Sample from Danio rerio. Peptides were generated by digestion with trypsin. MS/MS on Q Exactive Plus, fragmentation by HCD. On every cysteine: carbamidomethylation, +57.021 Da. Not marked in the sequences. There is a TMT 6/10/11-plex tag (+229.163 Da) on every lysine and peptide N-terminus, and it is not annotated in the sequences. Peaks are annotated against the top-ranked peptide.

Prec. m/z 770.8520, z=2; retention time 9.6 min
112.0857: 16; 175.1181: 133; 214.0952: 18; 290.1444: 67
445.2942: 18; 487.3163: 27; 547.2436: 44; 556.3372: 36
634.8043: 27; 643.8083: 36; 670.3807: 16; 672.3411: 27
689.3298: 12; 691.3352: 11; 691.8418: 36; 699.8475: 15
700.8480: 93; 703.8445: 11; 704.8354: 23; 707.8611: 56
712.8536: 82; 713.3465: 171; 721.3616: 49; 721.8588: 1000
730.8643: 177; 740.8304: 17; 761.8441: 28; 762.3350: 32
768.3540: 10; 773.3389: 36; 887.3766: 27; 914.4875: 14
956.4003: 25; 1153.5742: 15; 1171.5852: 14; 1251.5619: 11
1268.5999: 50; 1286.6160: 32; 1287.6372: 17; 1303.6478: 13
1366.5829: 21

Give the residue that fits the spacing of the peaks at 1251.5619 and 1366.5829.
The gap amounts to 115.0210; the matching residue is aspartate (D) at residue mass 115.0269.

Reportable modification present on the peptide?
Yes, namely phosphorylation on S3.

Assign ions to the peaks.
112.0857 [imm(R-NH3)] | 175.1181 [y1] | 290.1444 [y2] | 487.3163 [b2] | 547.2436 [y5] | 556.3372 [b3-H3PO4] | 634.8043 [b10-H3PO4²⁺] | 670.3807 [b4-H3PO4] | 721.8588 [precursor-H3PO4²⁺] | 761.8441 [precursor-H2O²⁺] | 762.3350 [precursor-NH3²⁺] | 768.3540 [b4] | 773.3389 [y7] | 887.3766 [y8] | 956.4003 [y9-H3PO4] | 1153.5742 [b9-H3PO4] | 1251.5619 [b9] | 1268.5999 [b10-H3PO4] | 1366.5829 [b10]

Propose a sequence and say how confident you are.
1) TRS[Phospho]NPEGAEDR - 98%

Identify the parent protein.
BRISC and BRCA1-A complex member 1 (babam1, Q6AXK4), residues 22 to 32.